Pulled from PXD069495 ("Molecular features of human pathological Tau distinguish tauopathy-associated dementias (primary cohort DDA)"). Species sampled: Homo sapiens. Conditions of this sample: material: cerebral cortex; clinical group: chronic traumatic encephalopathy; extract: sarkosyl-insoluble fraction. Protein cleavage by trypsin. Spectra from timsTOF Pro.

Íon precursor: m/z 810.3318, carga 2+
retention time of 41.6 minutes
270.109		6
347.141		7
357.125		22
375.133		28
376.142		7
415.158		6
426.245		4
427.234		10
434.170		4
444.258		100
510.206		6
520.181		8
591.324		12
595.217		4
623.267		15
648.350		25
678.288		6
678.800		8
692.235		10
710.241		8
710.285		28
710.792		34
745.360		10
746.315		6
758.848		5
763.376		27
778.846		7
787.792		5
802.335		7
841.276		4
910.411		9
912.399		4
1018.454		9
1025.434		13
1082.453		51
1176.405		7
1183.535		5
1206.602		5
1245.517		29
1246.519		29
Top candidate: EAC[Propionamide]YGDM[Oxidation]DGFP[Oxidation]GVR (70%)
Assigned peaks: y4 444.258; y10 1082.453; y12²⁺ iso1 710.792; y11 iso1 1246.519; y11 1245.517; b3 375.133; y12²⁺ 710.285; y7 763.376; y6 648.350; b3-H2O 357.125; y11²⁺ 623.267; y9 1025.434; y5 591.324; y7-H2O 745.360; y4-NH3 427.234; b6-H2O 692.235; y8 910.411; y10-CH4SO 1018.454; b6 710.241; b4-H2O 520.181; a3 347.141; b10 1176.405; y12-CH4SO²⁺ 678.288; y4-H2O 426.245; b5 595.217